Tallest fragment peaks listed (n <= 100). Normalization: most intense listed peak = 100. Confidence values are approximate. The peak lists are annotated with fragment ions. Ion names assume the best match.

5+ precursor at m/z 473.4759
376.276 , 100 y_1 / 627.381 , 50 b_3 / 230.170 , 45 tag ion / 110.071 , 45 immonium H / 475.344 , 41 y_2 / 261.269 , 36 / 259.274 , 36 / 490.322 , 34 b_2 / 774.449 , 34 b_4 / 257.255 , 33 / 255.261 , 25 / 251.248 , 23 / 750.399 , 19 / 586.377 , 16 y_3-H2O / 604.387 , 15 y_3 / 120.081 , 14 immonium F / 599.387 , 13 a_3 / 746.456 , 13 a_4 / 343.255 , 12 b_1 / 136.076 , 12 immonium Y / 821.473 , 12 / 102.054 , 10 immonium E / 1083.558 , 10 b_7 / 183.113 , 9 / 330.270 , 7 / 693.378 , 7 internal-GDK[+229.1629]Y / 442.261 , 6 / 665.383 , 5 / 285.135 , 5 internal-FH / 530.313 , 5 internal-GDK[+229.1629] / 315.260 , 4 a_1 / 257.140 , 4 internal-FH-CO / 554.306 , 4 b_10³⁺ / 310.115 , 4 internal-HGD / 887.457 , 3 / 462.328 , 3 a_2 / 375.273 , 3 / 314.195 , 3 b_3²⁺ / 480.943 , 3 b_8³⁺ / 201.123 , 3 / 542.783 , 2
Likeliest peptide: [+229.1629]-LFHFHGDK[+229.1629]YGVEVK[+229.1629], 99%
Modified residues: a TMT 6/10/11-plex tag on the N-terminus, a TMT 6/10/11-plex tag on K8 and a TMT 6/10/11-plex tag on K14 | Chemical formula: C104[13C]12H174N23[15N]3O26 | Theoretical neutral mass: 2362.3406 Da | Intensity explained: 70% | Bonds covered: 10 of 13 | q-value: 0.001 | Order taken from the database: H5-D7, Y9-G10

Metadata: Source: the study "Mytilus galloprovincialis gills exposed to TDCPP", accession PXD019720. The sample under study is from Mytilus galloprovincialis. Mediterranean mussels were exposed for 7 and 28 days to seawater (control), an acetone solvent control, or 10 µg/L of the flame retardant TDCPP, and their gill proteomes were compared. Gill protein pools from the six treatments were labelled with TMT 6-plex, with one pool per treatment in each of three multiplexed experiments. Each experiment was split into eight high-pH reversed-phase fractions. Peptides were generated by digestion with trypsin. Instrument for these spectra: LTQ Orbitrap Elite.